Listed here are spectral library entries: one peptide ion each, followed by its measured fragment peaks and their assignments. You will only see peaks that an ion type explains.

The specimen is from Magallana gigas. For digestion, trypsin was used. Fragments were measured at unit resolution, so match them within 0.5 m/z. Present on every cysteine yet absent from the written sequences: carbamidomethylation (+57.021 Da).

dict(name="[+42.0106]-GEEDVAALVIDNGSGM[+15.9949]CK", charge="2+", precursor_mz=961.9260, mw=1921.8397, mz=np.array([473.12, 511.18, 572.18, 643.28, 644.29, 655.29, 714.27, 715.31, 769.36, 770.41, 827.37, 828.41, 866.37, 867.30, 884.35, 885.34, 926.40, 927.45, 952.80, 979.39, 980.42, 981.52, 997.34, 998.47, 1039.49, 1040.52, 1079.44, 1096.47, 1097.43, 1268.52, 1280.64, 1281.58, 1325.63, 1351.69, 1412.64, 1413.68, 1616.75, 1617.70]), i=np.array([0.097, 0.154, 0.195, 0.358, 0.081, 0.161, 0.565, 0.218, 0.212, 0.086, 0.703, 0.271, 0.131, 0.312, 0.485, 0.218, 1.000, 0.403, 0.100, 0.117, 0.154, 0.098, 0.666, 0.392, 0.407, 0.149, 0.143, 0.398, 0.203, 0.076, 0.126, 0.083, 0.160, 0.074, 0.124, 0.132, 0.113, 0.090]), label=["b4", "y4", "b5", "b6", "b6 M+1", "y6", "b7", "b7 M+1", "y7", "y7 M+1", "b8", "b8 M+1", "y8-18", "y8-17", "y8", "y8 M+1", "b9", "b9 M+1", "p-18^2+", "y9-18", "y9-17", "y9-17 M+1", "y9", "y9 M+1", "b10", "b10 M+1", "y10-17", "y10", "y10 M+1", "b12", "y12", "y12 M+1", "b13", "y13", "b14", "b14 M+1", "b16", "b16 M+1"])
Probability correct: 99%

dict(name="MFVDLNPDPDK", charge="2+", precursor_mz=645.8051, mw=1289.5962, mz=np.array([251.17, 279.18, 359.25, 378.25, 493.30, 506.89, 571.23, 572.36, 580.43, 606.36, 607.38, 637.01, 685.34, 686.32, 703.33, 720.31, 721.36, 798.49, 913.40, 914.40, 932.40, 1012.42, 1013.40]), i=np.array([0.361, 0.349, 0.257, 0.199, 0.155, 0.144, 0.925, 0.277, 0.188, 0.314, 0.160, 0.678, 0.600, 0.161, 0.238, 0.573, 0.145, 0.296, 0.802, 0.359, 0.229, 1.000, 0.445]), label=["a2", "b2", "y3", "b3", "b4", "y9^2+", "y5", "y5 M+1", "y10^2+", "b5", "b5 M+1", "p-18^2+", "y6", "y6 M+1", "b6-17", "b6", "b6 M+1", "y7", "y8", "y8 M+1", "b8", "y9", "y9 M+1"])
Probability correct: 99%

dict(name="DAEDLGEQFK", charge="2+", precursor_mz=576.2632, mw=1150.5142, mz=np.array([316.23, 422.38, 431.24, 483.54, 516.29, 526.17, 544.27, 551.40, 567.43, 601.35, 608.34, 721.45, 730.36, 836.45, 965.51, 1005.38]), i=np.array([0.091, 0.114, 0.125, 0.305, 0.072, 0.109, 0.447, 0.105, 1.000, 0.070, 0.827, 0.228, 0.099, 0.411, 0.191, 0.110]), label=["b3", "y3", "b4", "y8^2+", "a5", "b5-18", "b5", "y4", "p-18^2+", "b6", "y5", "y6", "b7", "y7", "y8", "b9"])
Probability correct: 99%

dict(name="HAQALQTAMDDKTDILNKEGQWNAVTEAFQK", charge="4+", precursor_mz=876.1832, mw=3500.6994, mz=np.array([723.45, 820.61, 822.47, 893.44, 932.12, 952.45, 1007.38, 1008.42, 1067.47, 1096.61, 1098.84, 1193.48]), i=np.array([0.360, 0.300, 0.397, 0.203, 0.212, 0.276, 0.409, 0.209, 0.309, 0.607, 1.000, 0.419]), label=["y6", "b15^2+", "y7", "y8", "y16^2+", "b9", "y9", "y9 M+1", "b10", "y19^2+", "y29^3+", "y10"])
Probability correct: 99%